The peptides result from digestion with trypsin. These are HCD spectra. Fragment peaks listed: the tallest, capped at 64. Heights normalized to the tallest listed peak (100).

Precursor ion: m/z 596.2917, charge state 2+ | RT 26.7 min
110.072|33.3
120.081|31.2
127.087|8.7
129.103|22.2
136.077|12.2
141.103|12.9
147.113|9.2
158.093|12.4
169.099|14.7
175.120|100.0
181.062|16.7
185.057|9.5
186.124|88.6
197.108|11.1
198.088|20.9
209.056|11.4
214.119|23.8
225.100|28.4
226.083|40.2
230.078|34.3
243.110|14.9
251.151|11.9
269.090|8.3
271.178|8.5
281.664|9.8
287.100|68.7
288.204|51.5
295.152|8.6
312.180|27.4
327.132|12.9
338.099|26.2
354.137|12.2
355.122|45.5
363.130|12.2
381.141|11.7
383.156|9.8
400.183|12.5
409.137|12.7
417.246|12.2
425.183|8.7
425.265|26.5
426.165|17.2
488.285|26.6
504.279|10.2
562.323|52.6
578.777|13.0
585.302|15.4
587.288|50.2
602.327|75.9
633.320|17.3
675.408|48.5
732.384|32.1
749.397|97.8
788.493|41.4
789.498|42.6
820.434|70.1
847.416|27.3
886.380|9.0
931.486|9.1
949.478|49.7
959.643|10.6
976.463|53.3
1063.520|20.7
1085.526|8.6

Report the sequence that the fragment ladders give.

Precursor m/z 596.2917, charge 2+, neutral mass 1190.569 Da.

y series, C-terminal end first, starting from the mass of water plus a proton (19.018):
y1 175.120: +156.102 = R
y2 288.204: +113.084 = L/I
y3 417.246: +129.042 = E
y4 488.285: +71.039 = A
y5 602.327: +114.042 = N
y6 749.397: +147.070 = F
y7 820.434: +71.037 = A
y8 949.478: +129.044 = E
y9 1063.520: +114.042 = N
MH+ exceeds the last y ion by 128.06, corresponding to Q

Peptide match QNEAFNAELR; calc. mass 1190.568 Da. Caveat: nothing in these steps tells L from I.

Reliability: very strong
Fragment matches: 175.12 y1, 749.40 y6, 602.33 y5, 820.43 y7, 288.20 y2, 587.29 p-18(2+), 949.48 y8, 226.08 b2-17, 120.08 imm(F), 225.10 b2-18, 488.29 y4, 1063.52 y9, 426.17 b4-17, 585.30 y5-17, 243.11 b2, 158.09 y1-17, 417.25 y3, 886.38 b8-18, 425.18 b4-18, 271.18 y2-17
Probably co-isolated: NVEDVETIDR/2 at m/z 595.29, with 214.12 b2, 504.28 y4, 633.32 y5, 847.42 y7, 976.46 y8